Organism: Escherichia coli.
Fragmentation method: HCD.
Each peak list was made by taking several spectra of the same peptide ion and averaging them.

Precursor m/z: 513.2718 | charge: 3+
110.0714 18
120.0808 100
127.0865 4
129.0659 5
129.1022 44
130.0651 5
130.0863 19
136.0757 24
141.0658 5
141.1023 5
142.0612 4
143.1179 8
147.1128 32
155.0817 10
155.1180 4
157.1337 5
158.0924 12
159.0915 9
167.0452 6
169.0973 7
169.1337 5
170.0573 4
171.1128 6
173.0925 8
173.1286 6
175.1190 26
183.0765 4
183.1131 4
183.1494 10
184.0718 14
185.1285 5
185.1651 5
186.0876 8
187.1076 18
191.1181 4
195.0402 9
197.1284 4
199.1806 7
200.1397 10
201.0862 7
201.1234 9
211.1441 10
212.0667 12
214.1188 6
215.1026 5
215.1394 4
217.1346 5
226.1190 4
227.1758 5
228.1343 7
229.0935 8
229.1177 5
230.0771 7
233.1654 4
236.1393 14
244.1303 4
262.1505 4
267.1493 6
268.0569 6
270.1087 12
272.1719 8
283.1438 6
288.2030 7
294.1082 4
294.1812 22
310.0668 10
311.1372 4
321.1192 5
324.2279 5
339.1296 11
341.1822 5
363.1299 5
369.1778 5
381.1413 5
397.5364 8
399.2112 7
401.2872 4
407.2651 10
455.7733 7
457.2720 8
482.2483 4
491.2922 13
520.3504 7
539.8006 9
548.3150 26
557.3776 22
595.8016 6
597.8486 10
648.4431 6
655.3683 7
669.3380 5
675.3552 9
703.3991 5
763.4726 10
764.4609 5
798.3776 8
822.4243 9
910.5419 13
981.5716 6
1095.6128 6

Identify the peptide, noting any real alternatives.
NNDVNAFDKLLFK (prob. 0.99)

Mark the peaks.
imm(F) = 120.0808, y1-H2O = 129.1022, y1 = 147.1128, y9++ = 548.3150, y2 = 294.1812, y1-NH3 = 130.0863, y7 = 910.5419, y8++ = 491.2922, b2-NH3 = 212.0667, y10++ = 597.8486, y6 = 763.4726, y3 = 407.2651, y9-NH3++ = 539.8006, b2 = 229.0935, y7++ = 455.7733, y4 = 520.3504, y11++ = 655.3683, y8 = 981.5716, y9 = 1095.6128, y5 = 648.4431

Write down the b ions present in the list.
b2.

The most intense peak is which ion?
m/z 120.0808 is assigned as imm(F), that is, the immonium ion of phenylalanine.